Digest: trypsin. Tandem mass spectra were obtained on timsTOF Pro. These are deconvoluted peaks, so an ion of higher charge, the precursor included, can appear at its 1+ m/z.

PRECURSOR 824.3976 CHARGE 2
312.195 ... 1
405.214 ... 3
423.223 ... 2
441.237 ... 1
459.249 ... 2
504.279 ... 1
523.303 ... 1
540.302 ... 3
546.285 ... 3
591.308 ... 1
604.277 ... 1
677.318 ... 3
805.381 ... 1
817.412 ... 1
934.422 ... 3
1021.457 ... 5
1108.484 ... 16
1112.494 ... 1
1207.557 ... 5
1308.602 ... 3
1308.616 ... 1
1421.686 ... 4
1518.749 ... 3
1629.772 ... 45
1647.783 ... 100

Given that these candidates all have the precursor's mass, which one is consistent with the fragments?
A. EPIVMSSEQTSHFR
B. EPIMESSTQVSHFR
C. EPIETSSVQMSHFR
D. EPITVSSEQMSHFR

The answer is D. Matches (b and y ions) = 5 for A, 5 for B, 7 for C and 14 for D.

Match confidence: 99%
Peak assignments:
- 1647.783: p
- 1108.484: y9
- 1021.457: y8
- 1207.557: y10
- 1421.686: y12
- 546.285: y4
- 934.422: y7
- 1518.749: y13
- 677.318: y5
- 540.302: b5
- 1308.602: y11
- 423.223: b4-H2O
- 459.249: y3
- 604.277: y10++
- 441.237: b4
- 805.381: y6
- 312.195: a3